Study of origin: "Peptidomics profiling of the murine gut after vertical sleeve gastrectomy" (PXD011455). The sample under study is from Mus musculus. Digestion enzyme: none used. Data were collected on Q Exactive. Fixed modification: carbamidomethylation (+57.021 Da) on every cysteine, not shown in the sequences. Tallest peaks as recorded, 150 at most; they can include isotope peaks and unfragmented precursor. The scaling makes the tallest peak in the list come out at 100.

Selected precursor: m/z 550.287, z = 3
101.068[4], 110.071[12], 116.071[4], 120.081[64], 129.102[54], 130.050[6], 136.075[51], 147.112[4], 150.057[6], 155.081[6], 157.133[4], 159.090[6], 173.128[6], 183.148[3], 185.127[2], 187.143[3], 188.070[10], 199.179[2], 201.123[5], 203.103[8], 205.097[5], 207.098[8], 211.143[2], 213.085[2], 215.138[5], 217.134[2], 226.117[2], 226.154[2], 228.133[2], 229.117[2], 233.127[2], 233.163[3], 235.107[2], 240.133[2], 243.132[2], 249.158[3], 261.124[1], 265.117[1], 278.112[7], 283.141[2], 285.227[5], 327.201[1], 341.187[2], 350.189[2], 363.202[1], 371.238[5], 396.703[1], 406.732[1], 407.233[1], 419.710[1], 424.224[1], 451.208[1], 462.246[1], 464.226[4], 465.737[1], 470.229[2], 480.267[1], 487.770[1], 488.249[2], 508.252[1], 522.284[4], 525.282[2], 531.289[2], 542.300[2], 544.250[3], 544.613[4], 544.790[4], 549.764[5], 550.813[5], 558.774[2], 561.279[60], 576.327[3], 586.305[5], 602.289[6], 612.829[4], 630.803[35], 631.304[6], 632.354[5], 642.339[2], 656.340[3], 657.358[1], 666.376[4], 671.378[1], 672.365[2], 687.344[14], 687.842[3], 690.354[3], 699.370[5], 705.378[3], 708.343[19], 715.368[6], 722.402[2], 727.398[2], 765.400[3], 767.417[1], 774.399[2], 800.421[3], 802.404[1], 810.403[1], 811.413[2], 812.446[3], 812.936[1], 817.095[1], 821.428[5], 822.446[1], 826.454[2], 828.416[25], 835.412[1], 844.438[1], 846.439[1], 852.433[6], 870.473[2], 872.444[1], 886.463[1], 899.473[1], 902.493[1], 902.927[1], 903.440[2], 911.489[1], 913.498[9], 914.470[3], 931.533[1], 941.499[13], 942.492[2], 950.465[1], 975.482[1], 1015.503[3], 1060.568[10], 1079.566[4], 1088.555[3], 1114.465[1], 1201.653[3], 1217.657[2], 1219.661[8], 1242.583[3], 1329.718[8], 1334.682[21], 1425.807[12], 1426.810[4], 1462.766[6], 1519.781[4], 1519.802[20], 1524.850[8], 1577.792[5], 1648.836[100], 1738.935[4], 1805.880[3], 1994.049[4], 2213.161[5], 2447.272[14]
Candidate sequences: {"[Acetyl]-SGKDRIEIFPSRMA": "very high"}
PTMs: acetylation on the N-terminus; Chemical formula: C71H117N21O22S; Theoretical neutral mass: 1647.8403 Da; Matched intensity: 44%; Cleavages seen: 10 of 13; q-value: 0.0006; Protein: V-type proton ATPase subunit D (Atp6v1d, P57746); Residues: 2-15; Taxon: Mus musculus; Order taken from the database: S11-A14
Fragment ions: 120.081 = immonium F, 130.050 = b1, 341.187 = b6-18^2+, 350.189 = b6^2+, 462.246 = b8-18^2+, 464.226 = y4, 544.250 = y5-17, 544.613 = parent-17^3+, 544.790 = b9^2+, 561.279 = y5, 586.305 = b5, 671.378 = a6, 699.370 = b6, 708.343 = y6, 800.421 = a7, 810.403 = b7-18, 821.428 = y7, 828.416 = b7, 913.498 = a8, 941.499 = b8, 950.465 = y8, 1060.568 = a9, 1088.555 = b9, 1201.653 = y10-18, 1219.661 = y10, 1334.682 = y11, 1462.766 = y12, 1519.802 = y13, 1648.836 = parent